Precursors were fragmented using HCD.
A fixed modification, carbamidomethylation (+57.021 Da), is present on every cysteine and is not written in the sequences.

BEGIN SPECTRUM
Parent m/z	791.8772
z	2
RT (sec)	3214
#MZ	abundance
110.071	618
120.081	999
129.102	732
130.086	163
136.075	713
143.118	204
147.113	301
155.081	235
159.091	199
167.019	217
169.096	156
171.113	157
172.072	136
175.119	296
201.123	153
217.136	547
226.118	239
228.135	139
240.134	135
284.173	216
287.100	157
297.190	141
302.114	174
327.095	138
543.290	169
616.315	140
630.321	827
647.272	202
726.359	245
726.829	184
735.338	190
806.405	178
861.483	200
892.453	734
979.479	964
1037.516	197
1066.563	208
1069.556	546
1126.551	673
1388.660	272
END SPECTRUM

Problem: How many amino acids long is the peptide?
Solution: It contains 15 residues.

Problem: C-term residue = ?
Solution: Lysine, i.e. K.

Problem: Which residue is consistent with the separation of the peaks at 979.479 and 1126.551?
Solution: Gap: 147.072 | Match: phenylalanine (F) | Residue mass: 147.068

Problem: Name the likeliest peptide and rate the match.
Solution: IGNGDFSVYSASTHK
Match probability: 0.99

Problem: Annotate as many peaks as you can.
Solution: {"immonium H": 110.07, "immonium F": 120.08, "y1-H2O": 129.10, "y1-NH3": 130.09, "immonium Y": 136.08, "a2": 143.12, "y1": 147.11, "b2": 171.11, "internal-GN": 172.07, "y2": 284.17, "internal-NGD": 287.10, "y5": 543.29, "y6": 630.32, "y14-NH3^2+": 726.83, "y14^2+": 735.34, "y8": 892.45, "y9": 979.48, "y10": 1126.55}

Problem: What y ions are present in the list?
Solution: y1, y2, y5, y6, y8, y9, y10 and y14.

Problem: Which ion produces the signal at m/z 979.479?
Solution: You are looking at y9 at m/z 979.479, which corresponds to the last 9 residues (SVYSASTHK), charge 1+.

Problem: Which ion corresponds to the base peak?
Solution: At m/z 120.081: immonium F, corresponding to the immonium ion of phenylalanine.